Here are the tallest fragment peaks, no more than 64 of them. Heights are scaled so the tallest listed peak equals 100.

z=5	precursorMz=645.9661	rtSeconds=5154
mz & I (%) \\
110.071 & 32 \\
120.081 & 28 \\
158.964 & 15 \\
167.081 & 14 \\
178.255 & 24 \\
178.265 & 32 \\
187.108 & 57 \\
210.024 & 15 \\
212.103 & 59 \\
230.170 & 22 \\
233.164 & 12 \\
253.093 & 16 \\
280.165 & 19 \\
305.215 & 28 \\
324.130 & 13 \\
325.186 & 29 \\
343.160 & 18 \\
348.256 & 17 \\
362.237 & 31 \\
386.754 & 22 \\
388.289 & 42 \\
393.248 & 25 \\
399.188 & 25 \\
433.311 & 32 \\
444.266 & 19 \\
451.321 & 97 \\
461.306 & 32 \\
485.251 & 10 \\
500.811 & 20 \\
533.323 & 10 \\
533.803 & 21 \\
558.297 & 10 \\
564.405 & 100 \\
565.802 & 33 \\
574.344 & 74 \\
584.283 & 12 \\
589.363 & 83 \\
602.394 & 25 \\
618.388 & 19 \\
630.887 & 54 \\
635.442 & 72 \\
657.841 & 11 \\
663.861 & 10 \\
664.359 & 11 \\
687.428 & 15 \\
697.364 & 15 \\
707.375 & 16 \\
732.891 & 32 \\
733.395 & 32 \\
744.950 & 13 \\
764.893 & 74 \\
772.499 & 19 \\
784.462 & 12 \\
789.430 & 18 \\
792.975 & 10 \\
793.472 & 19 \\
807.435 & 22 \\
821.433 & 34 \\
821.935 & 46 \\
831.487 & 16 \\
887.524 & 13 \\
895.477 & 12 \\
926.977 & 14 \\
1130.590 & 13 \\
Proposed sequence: DVQAM[Oxidation]HK[TMTpro]PVSDLPNLLFLDHALK[TMTpro] (confidence 80%); else DVQAMH[Oxidation]K[TMTpro]PVSDLPNLLFLDHALK[TMTpro] (confidence 15%)
These differ only in where the modification sits.
Neutral mass: 3224.794 Da
Ions assigned (best match): 451.321 (y1), 564.405 (y2), 635.442 (y3), 772.499 (y4), 386.754 (y4^2), 887.524 (y5), 444.266 (y5^2), 500.811 (y6^2), 574.344 (y7^2), 630.887 (y8^2), 687.428 (y9^2), 792.975 (y11^2), 343.160 (b3), 1130.590 (b7), 565.802 (b7^2), 663.861 (b9^2), 707.375 (b10^2), 764.893 (b11^2), 821.433 (b12^2), 926.977 (b14^2), 433.311 (y1-H2O), 784.462 (y11-NH3^2), 187.108 (a2), 212.103 (internal PN), 253.093 (internal DH), 324.130 (internal DHA), 325.186 (internal LPN), 399.188 (internal PVSD), 110.071 (Imm-H), 120.081 (Imm-F), 305.215 (tag ion), 664.359 (b9^2+i), 793.472 (y11^2+i), 821.935 (b12^2+i)

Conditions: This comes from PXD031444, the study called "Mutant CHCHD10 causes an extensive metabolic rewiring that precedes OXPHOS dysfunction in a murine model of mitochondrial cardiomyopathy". The sample derives from Mus musculus. Sample details: material: heart. The sample was digested using trypsin. Spectra from Orbitrap Fusion Lumos, fragmentation method HCD.